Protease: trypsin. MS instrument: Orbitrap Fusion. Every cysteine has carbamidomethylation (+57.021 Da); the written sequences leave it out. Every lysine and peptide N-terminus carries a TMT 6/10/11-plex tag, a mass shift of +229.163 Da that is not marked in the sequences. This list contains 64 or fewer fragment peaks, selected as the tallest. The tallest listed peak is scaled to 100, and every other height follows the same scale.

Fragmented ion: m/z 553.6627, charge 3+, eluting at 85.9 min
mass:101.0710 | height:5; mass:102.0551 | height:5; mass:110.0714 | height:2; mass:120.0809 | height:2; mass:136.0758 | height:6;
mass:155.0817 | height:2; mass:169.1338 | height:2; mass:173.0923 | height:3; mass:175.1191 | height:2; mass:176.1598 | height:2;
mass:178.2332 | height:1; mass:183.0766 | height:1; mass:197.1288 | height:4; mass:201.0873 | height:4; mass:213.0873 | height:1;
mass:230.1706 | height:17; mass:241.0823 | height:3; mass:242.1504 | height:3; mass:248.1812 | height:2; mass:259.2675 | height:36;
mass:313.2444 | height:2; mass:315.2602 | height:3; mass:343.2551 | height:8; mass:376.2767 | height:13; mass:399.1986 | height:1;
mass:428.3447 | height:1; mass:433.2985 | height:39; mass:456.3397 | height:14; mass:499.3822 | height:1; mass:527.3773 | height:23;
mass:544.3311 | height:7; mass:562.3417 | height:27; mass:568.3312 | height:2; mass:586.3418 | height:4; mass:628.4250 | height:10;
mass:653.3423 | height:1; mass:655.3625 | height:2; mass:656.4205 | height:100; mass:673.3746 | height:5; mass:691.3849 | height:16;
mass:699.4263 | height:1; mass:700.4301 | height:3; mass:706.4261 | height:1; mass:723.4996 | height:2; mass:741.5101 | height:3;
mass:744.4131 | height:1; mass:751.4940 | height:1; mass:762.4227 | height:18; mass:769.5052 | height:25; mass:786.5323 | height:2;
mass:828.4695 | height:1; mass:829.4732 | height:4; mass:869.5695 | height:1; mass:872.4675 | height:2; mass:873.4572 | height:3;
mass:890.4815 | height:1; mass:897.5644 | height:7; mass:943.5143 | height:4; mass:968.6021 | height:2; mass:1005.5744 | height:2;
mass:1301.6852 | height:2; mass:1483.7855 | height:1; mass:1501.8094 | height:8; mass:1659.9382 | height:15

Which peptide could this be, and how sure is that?
LLAEIQAEEGK (confident, 99%)

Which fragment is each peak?
b4 656.4205
y2 433.2985
y3 562.3417
b5 769.5052
b3 527.3773
y5 762.4227
cleaved tag 230.1706
y4 691.3849
b2 456.3397
y1 376.2767
a4 628.4250
b1 343.2551
y3-H2O 544.3311
b6 897.5644
immonium E 102.0551
y4-H2O 673.3746
immonium Q 101.0710
AE internal 201.0873
a5 741.5101
y6-NH3 873.4572
AE-CO internal 173.0923
IQ internal 242.1504
a1 315.2602
y6-H2O 872.4675
b7 968.6021
a2 428.3447
a6 869.5695
AE-H2O internal 183.0766
b5-H2O 751.4940
a3 499.3822
y5-H2O 744.4131
y6 890.4815